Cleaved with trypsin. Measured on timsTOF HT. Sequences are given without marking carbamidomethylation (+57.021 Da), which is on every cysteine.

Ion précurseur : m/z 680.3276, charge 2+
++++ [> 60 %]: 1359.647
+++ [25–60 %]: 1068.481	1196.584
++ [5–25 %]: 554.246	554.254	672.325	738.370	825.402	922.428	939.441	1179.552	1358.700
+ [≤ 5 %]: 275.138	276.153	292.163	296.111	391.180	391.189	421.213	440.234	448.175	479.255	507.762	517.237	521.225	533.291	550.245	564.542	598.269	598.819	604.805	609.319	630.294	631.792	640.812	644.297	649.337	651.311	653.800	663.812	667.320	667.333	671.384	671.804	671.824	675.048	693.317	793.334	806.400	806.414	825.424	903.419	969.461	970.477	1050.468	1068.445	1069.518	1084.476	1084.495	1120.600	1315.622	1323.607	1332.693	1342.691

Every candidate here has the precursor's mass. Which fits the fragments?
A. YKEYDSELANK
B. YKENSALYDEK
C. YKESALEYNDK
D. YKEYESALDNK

Option B.

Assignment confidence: high, 99%
Interpreted peaks: 276.153 (y2), 391.180 (y3), 554.246 (y4), 667.333 (y5), 738.370 (y6), 825.402 (y7), 939.441 (y8), 1068.481 (y9), 1196.584 (y10), 292.163 (b2), 421.213 (b3), 693.317 (b6), 806.400 (b7), 969.461 (b8), 1084.495 (b9), 922.428 (y8-NH3), 1050.468 (y9-H2O), 1179.552 (y10-NH3), 275.138 (b2-NH3), 517.237 (b4-H2O), 598.269 (b10-H2O(2+)), 671.804 (precursor-NH3(2+)), 1359.647 (precursor), 521.225 (internal-LYDE)